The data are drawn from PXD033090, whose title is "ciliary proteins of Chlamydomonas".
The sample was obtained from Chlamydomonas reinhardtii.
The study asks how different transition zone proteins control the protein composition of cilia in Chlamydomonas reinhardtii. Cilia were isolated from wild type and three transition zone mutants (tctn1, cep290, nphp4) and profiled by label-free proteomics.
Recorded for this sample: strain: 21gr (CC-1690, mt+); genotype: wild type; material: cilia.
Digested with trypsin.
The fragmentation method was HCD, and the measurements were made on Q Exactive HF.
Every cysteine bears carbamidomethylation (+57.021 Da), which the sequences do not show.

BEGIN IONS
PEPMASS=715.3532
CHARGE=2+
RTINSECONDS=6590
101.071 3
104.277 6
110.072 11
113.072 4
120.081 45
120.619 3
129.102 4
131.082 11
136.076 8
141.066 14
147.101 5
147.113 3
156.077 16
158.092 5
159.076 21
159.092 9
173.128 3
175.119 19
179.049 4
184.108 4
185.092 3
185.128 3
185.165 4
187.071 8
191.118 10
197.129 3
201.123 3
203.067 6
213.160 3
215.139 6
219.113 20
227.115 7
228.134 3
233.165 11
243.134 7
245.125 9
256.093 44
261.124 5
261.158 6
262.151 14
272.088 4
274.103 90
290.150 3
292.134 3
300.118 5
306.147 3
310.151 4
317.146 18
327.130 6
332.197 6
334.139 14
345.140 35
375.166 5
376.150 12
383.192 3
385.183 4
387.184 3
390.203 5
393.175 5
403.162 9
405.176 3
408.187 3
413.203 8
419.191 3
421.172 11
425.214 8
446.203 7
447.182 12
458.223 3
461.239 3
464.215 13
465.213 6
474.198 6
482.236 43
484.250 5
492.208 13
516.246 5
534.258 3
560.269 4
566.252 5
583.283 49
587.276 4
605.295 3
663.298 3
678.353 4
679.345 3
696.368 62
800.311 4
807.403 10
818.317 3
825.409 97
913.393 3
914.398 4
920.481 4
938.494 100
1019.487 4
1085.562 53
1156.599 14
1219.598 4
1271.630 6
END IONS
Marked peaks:
- y1, 175.12
- y2, 262.15
- y3, 425.21
- y4, 482.24
- y5, 583.28
- y6, 696.37
- y7, 825.41
- y8, 938.49
- y9, 1085.56
- y10, 1156.60
- y11, 1271.63
- b2, 159.08
- b3, 274.10
- b4, 345.14
- b5, 492.21
- b6, 605.30
- y1-NH3, 158.09
- y2-NH3, 245.13
- y3-NH3, 408.19
- y4-NH3, 465.21
- y5-NH3, 566.25
- y6-H2O, 678.35
- y6-NH3, 679.35
- y7-H2O, 807.40
- y8-H2O, 920.48
- y8-NH3²⁺, 461.24
- b2-H2O, 141.07
- b3-H2O, 256.09
- b4-H2O, 327.13
- b5-H2O, 474.20
- a2, 131.08
- a4, 317.15
- a5, 464.22
- int DA, 187.07
- int AF-CO, 191.12
- int LT-H2O, 197.13
- int SD, 203.07
- int LT, 215.14
- int AF, 219.11
- int FL-CO, 233.17
- int LE, 243.13
- int FL, 261.16
- int AFL, 332.20
- int DAF, 334.14
- int FLE, 390.20
- int SDAF, 421.17
- immonium F, 120.08
- immonium Y, 136.08
First choice: ASDAFLELTGYSR (0.99)
Calculated monoisotopic mass: 1428.6885 Da | Error: +2.3 ppm | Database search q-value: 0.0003 | Taxon: Chlamydomonas reinhardtii | Specificity: one end was not made by the enzyme | Order not fixed by the main ion series: A1-S2